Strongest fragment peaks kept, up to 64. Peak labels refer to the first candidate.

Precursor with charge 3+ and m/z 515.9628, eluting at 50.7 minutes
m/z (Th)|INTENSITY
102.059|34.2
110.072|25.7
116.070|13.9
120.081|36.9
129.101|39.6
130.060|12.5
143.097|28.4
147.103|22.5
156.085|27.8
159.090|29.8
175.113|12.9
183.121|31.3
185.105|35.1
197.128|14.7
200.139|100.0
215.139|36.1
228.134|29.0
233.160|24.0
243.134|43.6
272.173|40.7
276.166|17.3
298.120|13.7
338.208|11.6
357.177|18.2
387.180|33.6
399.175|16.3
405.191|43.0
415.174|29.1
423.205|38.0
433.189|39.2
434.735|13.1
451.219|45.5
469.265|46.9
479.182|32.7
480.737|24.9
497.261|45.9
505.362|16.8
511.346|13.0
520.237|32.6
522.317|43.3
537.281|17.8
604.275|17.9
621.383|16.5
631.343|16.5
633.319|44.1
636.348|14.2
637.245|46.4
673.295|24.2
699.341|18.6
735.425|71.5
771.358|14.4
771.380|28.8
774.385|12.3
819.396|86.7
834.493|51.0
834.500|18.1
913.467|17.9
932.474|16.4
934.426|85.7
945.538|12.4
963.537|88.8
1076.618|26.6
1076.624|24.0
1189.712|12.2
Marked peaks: 110.072 (Imm-H), 200.139 (a2), 228.134 (b2), 272.173 (y2), 357.177 (b3), 522.317 (y4), 621.383 (y5), 735.425 (y6), 834.493 (y7), 945.538 (y8-H2O), 963.537 (y8), 1076.624 (y9), 1189.712 (y10)
Interpretation: NLELLEVNVHLPR (firm, 99%)
Theoretical neutral mass: 1544.8675 Da | Matched intensity: 27% | Measured neutral mass: 1544.867 Da | Order taken from the database: N1-L2, H10-L11, P12-R13

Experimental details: Digested with trypsin.